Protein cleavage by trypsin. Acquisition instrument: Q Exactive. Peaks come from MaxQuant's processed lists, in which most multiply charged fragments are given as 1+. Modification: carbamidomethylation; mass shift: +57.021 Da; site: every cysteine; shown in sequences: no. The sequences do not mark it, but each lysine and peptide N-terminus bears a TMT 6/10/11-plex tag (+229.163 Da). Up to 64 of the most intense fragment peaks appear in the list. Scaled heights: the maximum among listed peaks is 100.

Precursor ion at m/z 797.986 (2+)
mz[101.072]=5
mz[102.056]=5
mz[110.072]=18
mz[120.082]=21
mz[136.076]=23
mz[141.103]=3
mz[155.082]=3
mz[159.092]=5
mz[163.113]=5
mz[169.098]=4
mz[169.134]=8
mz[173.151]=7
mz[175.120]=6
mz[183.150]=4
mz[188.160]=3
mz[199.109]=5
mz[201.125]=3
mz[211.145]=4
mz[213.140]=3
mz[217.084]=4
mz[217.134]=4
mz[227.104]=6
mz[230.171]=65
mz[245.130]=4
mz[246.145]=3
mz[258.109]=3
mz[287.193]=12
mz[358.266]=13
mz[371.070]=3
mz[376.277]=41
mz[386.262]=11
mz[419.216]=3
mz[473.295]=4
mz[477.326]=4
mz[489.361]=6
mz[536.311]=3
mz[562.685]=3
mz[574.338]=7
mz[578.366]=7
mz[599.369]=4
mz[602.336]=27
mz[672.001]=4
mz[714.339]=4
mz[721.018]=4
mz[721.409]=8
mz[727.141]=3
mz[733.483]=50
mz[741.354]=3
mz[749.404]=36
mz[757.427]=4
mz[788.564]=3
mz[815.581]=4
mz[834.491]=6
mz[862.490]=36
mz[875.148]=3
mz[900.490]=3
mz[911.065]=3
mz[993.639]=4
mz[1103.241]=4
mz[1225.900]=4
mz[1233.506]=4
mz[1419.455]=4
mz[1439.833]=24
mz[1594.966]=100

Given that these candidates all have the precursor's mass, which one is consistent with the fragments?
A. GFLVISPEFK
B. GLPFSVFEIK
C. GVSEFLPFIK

C
Per candidate, the matched b and y ions number 2 for A, 3 for B and 10 for C.

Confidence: secure, 99%
Explained peaks: 102.06 immonium E, 120.08 immonium F, 230.17 whole tag, 287.19 b1, 358.27 a2, 376.28 y1, 386.26 b2, 473.30 b3, 489.36 y2, 574.34 a4, 602.34 b4, 721.41 a5, 733.48 y4, 749.40 b5, 834.49 a6, 862.49 b6, 993.64 y6, 1594.97 precursor